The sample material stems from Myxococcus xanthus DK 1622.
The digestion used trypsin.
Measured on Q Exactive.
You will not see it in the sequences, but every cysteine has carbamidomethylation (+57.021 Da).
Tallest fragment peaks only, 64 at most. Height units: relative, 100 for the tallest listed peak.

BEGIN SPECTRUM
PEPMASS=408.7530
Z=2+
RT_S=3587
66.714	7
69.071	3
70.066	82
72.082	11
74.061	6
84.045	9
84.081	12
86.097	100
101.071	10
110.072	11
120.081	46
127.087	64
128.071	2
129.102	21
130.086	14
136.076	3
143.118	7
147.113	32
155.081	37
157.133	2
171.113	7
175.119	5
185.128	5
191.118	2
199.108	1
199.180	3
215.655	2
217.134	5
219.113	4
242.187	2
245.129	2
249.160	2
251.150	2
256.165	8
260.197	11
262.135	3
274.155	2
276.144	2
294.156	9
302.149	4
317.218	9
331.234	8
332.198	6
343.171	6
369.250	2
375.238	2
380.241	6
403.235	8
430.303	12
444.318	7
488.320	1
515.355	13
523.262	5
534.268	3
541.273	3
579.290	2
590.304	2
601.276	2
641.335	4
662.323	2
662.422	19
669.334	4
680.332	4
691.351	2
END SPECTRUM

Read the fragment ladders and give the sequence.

At charge 2+, a precursor m/z of 408.7530 gives a neutral mass of 815.491 Da.

The y-ion series, read from the C-terminus, with a start of 19.018 (water plus a proton):
y1 147.113: +128.095 = K
y2 260.197: +113.084 = L/I
y3 331.234: +71.037 = A
y4 444.318: +113.084 = L/I
y5 515.355: +71.037 = A
y6 662.422: +147.067 = F
Delta mass, final y ion to intact peptide (MH+): 154.08 = a gap that fits G + P (order open)

b ladder from the N-terminus, baseline proton = 1.007:
b2 155.081: +154.074 = a gap that fits G + P (order open)
b3 302.149: +147.068 = F

That gives {154.074}FALALK; these steps do not settle the rest. L = Leu or Ile.

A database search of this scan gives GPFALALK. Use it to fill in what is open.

154.074 = GP (calculated 154.074)
Total: 815.491 Da calculated, 815.491 Da from the precursor.

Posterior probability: 0.99
Matched peaks:
86.097  imm L/I
70.066  imm P
127.087  a2
120.081  imm F
155.081  b2
147.113  y1
129.102  y1-H2O
662.422  y6
130.086  y1-NH3
515.355  y5
84.081  imm K-NH3
260.197  y2
331.234  y3
256.165  int. ALA
403.235  int. FALA
444.318  y4
380.241  y7++
332.198  int. FAL
185.128  int. AL
217.134  int. PF-CO
219.113  int. FA
302.149  b3
157.133  int. AL-CO
245.129  int. PF
242.187  y2-H2O
191.118  int. FA-CO
274.155  a3
369.250  int. ALAL
Likely also present: GVHLGDTILGIK, charge 3, m/z 408.24; its peaks: b3 294.156, y3 317.218, y4 430.303, b6 579.290, b7 680.332